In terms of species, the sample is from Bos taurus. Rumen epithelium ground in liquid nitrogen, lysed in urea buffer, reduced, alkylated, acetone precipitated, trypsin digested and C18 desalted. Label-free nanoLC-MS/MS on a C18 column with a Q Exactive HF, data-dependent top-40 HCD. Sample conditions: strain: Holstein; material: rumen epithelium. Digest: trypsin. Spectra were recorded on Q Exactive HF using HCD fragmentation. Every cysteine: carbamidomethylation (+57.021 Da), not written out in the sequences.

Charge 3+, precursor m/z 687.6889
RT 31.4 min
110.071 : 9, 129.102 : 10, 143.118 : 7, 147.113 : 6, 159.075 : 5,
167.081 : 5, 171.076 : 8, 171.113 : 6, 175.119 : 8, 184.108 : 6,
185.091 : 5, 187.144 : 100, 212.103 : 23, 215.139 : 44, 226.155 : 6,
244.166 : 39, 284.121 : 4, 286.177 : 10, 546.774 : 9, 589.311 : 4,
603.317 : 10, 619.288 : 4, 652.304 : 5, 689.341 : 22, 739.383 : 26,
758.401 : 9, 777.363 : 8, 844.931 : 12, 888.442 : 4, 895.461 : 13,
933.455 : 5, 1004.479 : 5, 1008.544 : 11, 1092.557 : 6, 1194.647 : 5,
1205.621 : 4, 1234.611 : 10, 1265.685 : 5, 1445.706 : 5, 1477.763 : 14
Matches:
#1 TLASPNPDASVLHTDQGLPK (near certain)
Modifications: none | Mass error: -4.3 ppm | Explained intensity: 78% | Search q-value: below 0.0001 | Source protein: NADH:ubiquinone oxidoreductase subunit V3 (NDUFV3, A0A3Q1N7L1) | Location: 132-151 | Neutral mass: 2060.045 Da
Fragment ions:
* 147.113 = y1
* 244.166 = y2
* 758.401 = y7
* 895.461 = y8
* 1008.544 = y9
* 1194.647 = y11
* 1265.685 = y12
* 1477.763 = y14
* 739.383 = y14++
* 844.931 = y16++
* 888.442 = y17++
* 215.139 = b2
* 286.177 = b3
* 129.102 = y1-H2O
* 226.155 = y2-H2O
* 589.311 = y11-NH3++
* 187.144 = a2
* 143.118 = int. GL-CO
* 159.075 = int. AS
* 167.081 = int. SP-H2O
* 171.113 = int. GL
* 184.108 = int. PN-CO
* 185.091 = int. SP
* 212.103 = int. PN
* 284.121 = int. PDA
* 110.071 = Imm-H